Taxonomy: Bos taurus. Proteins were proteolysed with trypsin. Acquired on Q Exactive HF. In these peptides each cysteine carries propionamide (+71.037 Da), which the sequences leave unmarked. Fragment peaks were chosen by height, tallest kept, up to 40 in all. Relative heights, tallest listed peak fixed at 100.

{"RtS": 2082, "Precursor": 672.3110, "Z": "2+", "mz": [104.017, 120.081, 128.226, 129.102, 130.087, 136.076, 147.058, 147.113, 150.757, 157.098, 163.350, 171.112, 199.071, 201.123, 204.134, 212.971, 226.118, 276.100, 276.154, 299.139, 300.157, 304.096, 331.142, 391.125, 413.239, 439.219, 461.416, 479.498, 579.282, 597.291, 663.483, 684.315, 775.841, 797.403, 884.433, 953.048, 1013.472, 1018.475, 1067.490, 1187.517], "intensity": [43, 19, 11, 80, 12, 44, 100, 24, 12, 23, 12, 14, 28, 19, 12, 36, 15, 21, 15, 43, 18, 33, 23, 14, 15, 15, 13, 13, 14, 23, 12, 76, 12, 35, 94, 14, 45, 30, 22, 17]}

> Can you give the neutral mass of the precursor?
Taking the proton mass 1.00728 off the m/z and then multiplying by 2 gives 1342.607 Da.

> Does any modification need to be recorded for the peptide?
No, nothing to report.

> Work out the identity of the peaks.
a2 at 129.102, y1-NH3 at 130.087, imm Y at 136.076, y1 at 147.113, b2 at 157.098, internal SI at 201.123, internal CE-CO at 276.100, y2 at 276.154, internal CE at 304.096, b3 at 331.142, internal CES at 391.125, y3 at 439.219, y5-H2O at 579.282, y5 at 597.291, y6 at 684.315, y7 at 797.403, y8 at 884.433, y9 at 1013.472, y10 at 1187.517

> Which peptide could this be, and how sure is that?
* GVCESISGTYEK	very strong, 99%

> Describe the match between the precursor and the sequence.
Error in ppm: 0.0 (calculated m/z 672.3110).